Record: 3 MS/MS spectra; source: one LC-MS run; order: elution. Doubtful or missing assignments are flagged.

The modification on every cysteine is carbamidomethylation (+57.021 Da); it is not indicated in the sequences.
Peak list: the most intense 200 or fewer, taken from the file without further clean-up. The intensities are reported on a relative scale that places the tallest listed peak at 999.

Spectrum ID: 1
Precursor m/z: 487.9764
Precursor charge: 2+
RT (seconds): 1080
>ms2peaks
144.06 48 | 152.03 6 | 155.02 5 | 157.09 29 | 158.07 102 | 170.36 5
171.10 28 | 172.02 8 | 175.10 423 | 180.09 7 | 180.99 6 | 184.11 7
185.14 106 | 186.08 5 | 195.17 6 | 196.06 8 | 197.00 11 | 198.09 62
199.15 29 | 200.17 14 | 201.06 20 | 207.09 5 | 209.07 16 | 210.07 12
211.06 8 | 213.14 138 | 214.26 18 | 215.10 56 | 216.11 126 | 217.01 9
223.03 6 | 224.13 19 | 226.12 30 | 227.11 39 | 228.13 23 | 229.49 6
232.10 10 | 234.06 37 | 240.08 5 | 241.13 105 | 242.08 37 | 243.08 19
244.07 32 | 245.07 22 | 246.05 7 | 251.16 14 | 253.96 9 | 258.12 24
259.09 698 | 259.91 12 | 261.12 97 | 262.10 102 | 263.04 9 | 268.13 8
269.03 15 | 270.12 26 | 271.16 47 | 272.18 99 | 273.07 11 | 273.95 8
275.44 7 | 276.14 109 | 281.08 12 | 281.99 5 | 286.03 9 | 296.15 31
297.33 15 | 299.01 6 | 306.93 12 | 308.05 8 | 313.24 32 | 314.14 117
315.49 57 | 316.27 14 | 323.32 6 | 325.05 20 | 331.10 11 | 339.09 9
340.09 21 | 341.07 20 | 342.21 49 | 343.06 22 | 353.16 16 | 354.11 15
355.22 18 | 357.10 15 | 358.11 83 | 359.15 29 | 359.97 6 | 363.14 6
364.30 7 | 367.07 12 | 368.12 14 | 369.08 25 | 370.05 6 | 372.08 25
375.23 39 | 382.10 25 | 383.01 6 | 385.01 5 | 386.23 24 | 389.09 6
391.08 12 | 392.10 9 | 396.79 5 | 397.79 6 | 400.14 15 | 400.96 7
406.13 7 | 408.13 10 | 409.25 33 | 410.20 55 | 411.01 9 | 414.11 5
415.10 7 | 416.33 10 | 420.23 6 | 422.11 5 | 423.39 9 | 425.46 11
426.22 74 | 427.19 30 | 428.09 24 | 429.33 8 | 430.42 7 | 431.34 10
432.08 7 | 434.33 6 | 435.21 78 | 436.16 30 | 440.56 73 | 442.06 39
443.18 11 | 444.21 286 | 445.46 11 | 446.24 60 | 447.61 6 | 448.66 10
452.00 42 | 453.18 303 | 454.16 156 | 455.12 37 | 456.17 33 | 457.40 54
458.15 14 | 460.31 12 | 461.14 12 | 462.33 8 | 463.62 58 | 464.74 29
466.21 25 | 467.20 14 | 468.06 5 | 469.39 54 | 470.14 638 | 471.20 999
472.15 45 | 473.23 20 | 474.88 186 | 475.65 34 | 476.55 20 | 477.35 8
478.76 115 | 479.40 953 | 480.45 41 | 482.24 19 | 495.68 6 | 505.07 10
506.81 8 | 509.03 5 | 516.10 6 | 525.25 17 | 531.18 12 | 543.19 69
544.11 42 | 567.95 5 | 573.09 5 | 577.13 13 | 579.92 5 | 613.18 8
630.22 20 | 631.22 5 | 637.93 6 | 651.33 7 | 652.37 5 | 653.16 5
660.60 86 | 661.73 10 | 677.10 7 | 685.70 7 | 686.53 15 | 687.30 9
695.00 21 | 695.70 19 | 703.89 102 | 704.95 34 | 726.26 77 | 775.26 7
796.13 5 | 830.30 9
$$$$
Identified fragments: -
Putative peptide: none found
Precursor neutral mass: 973.938 Da

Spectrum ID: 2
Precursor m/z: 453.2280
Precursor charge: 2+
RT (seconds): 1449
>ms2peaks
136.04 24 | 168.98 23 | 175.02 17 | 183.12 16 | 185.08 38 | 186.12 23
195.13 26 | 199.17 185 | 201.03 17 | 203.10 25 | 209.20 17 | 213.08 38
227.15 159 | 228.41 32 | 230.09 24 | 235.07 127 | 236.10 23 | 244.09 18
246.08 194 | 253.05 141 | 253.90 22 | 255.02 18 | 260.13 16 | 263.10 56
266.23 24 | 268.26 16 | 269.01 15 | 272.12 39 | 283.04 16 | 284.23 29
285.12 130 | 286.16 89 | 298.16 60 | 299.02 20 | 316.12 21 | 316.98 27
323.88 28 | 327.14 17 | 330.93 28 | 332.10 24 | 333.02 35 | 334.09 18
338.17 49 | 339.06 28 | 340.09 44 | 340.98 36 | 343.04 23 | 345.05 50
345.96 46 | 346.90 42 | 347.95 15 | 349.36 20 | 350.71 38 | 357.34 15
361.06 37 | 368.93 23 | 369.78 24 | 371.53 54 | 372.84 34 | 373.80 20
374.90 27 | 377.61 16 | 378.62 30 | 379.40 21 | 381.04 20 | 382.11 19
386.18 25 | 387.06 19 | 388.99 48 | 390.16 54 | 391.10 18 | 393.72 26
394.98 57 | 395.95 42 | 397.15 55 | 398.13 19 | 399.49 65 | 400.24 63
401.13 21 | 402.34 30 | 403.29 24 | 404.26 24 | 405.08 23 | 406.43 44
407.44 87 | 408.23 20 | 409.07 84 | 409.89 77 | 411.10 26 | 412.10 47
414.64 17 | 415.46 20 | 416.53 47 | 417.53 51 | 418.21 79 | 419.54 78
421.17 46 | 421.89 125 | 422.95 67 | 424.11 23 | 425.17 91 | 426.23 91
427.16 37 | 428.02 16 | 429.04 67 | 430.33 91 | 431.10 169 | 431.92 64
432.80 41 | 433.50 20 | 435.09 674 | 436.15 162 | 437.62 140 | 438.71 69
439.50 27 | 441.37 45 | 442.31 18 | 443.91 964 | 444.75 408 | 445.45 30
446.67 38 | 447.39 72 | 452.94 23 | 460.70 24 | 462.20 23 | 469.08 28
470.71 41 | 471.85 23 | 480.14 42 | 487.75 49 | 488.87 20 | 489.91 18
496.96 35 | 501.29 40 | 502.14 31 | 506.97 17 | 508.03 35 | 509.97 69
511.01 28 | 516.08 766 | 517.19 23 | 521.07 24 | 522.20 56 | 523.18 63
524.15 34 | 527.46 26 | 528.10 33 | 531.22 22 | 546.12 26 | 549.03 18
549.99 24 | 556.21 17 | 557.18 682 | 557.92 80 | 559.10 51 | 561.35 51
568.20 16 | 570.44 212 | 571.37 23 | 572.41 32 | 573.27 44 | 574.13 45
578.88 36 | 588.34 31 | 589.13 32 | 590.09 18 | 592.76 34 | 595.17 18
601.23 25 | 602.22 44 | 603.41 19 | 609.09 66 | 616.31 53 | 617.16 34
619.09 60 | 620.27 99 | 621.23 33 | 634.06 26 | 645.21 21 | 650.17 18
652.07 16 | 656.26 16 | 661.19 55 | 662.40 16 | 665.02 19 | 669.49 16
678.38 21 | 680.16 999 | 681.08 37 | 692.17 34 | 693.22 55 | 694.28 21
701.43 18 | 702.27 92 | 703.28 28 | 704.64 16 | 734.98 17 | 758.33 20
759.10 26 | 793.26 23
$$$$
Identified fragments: -
Putative peptide: no reliable match
Precursor neutral mass: 904.441 Da

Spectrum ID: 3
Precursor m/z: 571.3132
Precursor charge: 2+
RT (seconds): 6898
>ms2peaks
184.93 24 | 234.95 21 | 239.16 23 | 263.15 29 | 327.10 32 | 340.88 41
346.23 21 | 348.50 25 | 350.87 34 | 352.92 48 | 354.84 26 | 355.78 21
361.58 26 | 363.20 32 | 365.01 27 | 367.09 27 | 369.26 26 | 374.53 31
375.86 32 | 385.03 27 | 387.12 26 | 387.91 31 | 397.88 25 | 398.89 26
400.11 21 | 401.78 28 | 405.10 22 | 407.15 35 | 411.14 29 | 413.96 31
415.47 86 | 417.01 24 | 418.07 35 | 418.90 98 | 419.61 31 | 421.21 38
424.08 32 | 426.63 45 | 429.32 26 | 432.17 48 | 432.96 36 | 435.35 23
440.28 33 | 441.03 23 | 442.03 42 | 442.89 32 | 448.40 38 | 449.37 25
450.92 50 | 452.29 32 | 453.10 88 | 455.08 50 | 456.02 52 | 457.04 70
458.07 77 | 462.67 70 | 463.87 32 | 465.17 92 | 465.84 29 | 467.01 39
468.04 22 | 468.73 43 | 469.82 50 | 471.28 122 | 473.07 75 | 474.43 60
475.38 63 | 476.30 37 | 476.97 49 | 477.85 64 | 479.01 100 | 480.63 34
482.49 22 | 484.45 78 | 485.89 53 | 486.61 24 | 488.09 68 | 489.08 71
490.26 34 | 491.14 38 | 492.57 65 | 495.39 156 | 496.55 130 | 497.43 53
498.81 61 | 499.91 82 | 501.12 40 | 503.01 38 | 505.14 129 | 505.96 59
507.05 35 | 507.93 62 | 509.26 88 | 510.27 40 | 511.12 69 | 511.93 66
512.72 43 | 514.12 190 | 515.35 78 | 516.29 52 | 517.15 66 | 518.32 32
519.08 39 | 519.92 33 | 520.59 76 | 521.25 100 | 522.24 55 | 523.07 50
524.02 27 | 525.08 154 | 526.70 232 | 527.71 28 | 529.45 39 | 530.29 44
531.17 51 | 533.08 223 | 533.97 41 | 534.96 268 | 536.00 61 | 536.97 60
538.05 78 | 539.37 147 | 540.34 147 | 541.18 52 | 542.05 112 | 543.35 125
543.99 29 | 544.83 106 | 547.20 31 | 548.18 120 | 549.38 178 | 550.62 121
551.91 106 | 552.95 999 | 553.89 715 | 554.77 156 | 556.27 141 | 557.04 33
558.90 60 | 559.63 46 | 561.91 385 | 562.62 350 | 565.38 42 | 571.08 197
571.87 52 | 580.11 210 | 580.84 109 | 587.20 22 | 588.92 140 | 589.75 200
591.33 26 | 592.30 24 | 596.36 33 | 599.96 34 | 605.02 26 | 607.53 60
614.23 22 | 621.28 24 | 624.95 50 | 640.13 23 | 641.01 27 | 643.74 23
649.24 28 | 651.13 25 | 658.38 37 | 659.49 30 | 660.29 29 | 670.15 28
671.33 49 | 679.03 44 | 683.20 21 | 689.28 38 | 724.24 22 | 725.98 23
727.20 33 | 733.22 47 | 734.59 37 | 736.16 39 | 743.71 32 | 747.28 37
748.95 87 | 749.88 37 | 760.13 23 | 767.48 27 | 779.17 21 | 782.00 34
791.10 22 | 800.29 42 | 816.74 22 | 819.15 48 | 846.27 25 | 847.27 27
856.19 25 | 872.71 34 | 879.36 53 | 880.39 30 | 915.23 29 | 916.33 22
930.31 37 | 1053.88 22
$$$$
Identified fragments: -
Putative peptide: no reliable match
Precursor neutral mass: 1140.612 Da

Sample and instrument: The specimen is from Escherichia coli. The study asks how formylation or acetylation of initiator methionines affects their oxidation and their enzymatic reduction by methionine sulfoxide reductases. These two runs appear to be in vitro assays of a formylated MobB N-terminal substrate reduced by MsrA or by MsrB. Sample details: method: C18 nanoLC, Orbitrap Fusion Lumos, positive mode, DDA CID. Peptides were generated by digestion with trypsin. The method of fragmentation was CID. Fragments were measured at unit resolution, so match them within 0.5 m/z.